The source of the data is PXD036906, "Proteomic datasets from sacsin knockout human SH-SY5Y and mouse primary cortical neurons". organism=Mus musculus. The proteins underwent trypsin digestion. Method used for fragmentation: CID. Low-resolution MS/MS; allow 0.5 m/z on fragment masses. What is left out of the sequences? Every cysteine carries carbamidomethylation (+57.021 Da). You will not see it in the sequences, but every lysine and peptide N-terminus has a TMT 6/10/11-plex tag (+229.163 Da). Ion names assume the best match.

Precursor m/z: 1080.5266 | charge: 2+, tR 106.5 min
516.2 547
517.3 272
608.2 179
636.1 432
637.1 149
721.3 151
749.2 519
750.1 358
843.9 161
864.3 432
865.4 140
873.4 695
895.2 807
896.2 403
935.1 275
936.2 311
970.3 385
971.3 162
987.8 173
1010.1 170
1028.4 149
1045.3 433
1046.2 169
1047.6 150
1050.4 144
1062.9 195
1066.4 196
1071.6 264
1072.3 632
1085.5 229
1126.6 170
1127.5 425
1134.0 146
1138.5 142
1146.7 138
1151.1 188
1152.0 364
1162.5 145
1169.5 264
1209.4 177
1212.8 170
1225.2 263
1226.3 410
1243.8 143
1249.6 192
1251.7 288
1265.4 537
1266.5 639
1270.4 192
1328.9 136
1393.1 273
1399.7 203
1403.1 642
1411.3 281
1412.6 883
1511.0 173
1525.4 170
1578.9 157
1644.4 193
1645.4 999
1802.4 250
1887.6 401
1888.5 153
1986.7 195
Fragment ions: 516.2 (y4) | 895.2 (y7) | 1138.5 (y9) | 636.1 (b3) | 749.2 (b4) | 1265.4 (b8) | 608.2 (a3) | 721.3 (a4) | 1071.6 (prec-H2O(2+)) | 1072.3 (prec-NH3(2+)) | 637.1 (b3 13C) | 896.2 (y7 13C)
Sequence: ENYIWSQDYTDLEVR (99%)
Mods: only the fixed ones; Elemental formula: C94[13C]4H143N22[15N]O32; Monoisotopic mass: 2159.0374 Da; Precursor mass error: +0.6 ppm; Explained intensity: 25%; Backbone bonds with an ion: 5 of 14; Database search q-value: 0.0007; Source protein: NudC domain-containing protein 3 (Nudcd3, Q8R1N4); Location: 190-204; Precursor neutral mass: 2159.039 Da; Order taken from the database: E1-Y3, W5-S6, Q7-D8, Y9-D11, L12-R15